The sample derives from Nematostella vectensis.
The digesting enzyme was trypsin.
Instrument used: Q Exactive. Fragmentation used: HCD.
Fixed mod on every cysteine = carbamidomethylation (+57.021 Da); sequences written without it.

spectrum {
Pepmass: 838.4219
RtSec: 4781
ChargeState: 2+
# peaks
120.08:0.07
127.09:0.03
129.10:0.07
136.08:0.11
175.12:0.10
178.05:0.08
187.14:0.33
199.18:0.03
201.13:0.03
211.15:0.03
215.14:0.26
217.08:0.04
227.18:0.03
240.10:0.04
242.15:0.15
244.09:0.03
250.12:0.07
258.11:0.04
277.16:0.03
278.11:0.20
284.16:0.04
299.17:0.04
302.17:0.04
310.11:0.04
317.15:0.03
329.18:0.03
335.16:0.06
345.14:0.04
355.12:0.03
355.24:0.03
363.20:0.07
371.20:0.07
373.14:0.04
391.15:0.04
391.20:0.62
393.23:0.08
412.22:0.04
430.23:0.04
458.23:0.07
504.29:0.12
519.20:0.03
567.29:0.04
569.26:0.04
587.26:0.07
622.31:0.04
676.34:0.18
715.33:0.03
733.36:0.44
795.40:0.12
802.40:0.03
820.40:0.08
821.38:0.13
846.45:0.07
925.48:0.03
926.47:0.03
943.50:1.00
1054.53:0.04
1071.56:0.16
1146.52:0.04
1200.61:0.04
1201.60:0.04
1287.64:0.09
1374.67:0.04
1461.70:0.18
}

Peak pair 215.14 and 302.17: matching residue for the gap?
gap=87.03; residue=serine (S); residue mass=87.03

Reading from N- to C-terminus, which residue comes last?
Arginine (R)

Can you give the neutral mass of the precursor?
(m/z − 1.00728) × 2 = 1674.829 Da.

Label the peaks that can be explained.
943.50	y9+
733.36	y7+
187.14	a2+
215.14	b2+
676.34	y6+
1461.70	y14+
1071.56	y10+
175.12	y1+
1287.64	y12+
393.23	y3+
120.08	imm. F
587.26	b6-H2O+
458.23	b5-H2O+
846.45	y8+
371.20	b4-H2O+
1374.67	y13+
1054.53	y10-NH3+
217.08	int. SE
1200.61	y11+
302.17	b3+
258.11	int. EQ
284.16	b3-H2O+
345.14	int. SEQ
240.10	int. EQ-H2O
926.47	y9-NH3+
211.15	int. PL
201.13	int. LS
925.48	y9-H2O+
715.33	b7-H2O+

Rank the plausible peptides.
* TLSSSEQPLGPGEAFR (prob. 99%)

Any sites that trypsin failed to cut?
Zero missed sites.

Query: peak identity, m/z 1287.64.
The identity of the m/z 1287.64 peak is y12+: the last 12 residues (SEQPLGPGEAFR), charge 1+.